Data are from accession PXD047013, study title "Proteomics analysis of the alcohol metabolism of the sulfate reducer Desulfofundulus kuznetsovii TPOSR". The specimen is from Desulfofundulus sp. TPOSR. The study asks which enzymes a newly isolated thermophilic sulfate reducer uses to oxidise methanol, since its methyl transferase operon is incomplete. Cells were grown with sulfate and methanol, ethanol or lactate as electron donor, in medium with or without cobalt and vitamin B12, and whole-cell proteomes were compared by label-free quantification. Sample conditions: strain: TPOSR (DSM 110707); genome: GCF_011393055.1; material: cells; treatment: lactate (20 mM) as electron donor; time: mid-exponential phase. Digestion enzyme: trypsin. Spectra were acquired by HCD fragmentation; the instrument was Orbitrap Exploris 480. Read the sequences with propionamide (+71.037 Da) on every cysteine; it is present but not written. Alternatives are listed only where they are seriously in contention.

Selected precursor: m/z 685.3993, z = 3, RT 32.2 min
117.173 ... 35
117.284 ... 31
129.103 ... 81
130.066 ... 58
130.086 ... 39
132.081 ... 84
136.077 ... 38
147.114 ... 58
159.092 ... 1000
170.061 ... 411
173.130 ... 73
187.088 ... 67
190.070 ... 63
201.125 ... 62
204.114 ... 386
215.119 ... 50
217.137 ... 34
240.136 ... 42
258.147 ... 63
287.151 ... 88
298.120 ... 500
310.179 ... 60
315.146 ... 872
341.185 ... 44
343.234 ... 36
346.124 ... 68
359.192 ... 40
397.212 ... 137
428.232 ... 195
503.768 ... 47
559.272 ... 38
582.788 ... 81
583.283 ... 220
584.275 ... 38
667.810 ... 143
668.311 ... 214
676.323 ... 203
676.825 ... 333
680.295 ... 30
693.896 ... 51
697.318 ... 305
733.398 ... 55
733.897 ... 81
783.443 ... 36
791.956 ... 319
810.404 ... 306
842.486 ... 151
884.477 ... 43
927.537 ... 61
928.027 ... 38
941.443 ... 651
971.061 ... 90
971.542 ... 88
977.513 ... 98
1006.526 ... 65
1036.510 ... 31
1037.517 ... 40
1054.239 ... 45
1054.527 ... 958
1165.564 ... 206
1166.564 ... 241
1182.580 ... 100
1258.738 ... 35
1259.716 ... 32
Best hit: ISGLTPVQANILKQEMLAK 0.90
Mods: none
Elemental formula: C91H160N24O27S
Calculated mass: 2053.1605 Da
Precursor error: +7.5 ppm
Share of listed intensity explained: 11%
Bonds covered: 8 of 18
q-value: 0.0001
Measured neutral mass: 2053.176 Da
Stretches of unproven order: P6-V7, A9-A18
Peaks accounted for:
- y1, 147.114
- y11, 1258.738
- y12^2, 693.896
- y14^2, 791.956
- y15^2, 842.486
- y17^2, 927.537
- y18^2, 971.061
- b2, 201.125
- b3, 258.147
- y1-H2O, 129.103
- y1-NH3, 130.086
- y14-NH3^2, 783.443
- b3-H2O, 240.136
- a2, 173.130
Further peaks fit a co-eluting peptide: WQIMINGESYK (2+), giving y2 310.179, b2 315.146, y3 397.212, b3 428.232, b4 559.272, y6 697.318, y7 810.404, y8 941.443, y9 1054.527